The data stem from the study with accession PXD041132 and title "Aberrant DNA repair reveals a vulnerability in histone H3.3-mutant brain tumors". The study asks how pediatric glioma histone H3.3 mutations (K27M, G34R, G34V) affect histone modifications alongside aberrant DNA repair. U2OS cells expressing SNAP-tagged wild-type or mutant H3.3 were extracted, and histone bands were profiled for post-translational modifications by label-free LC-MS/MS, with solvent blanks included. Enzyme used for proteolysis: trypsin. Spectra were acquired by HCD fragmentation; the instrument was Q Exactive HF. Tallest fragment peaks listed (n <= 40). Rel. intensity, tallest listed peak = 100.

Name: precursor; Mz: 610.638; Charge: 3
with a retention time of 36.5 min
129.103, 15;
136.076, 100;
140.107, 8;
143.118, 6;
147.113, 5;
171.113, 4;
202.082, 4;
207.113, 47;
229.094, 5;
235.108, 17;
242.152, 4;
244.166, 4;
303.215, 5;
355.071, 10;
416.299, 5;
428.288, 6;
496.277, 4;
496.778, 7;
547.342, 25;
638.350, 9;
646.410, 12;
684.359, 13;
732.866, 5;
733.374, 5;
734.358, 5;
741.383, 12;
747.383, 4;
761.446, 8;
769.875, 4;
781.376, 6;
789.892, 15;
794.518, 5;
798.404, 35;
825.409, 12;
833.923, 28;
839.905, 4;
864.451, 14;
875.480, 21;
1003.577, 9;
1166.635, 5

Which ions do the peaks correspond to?
m/z 147.113: y1 +K
m/z 303.215: y2 +R
m/z 416.299: y3 +I
m/z 547.342: y4 +M
m/z 646.410: y5 +V
m/z 875.480: y7 +ND
m/z 1003.577: y8 +K
m/z 1166.635: y9 +Y
m/z 684.359: y11 2+ +SN
m/z 741.383: y12 2+ +N
m/z 798.404: y13 2+ +N
m/z 833.923: y14 2+ +A
m/z 235.108: b2 +YA
m/z 129.103: y1-H2O
m/z 732.866: y12-NH3 2+
m/z 789.892: y13-NH3 2+
m/z 825.409: y14-NH3 2+
m/z 207.113: a2
m/z 202.082: internal NS
m/z 229.094: internal NN
m/z 136.076: imm. Y

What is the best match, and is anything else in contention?
YANNSNYKNDVMIRK
How sure: 99%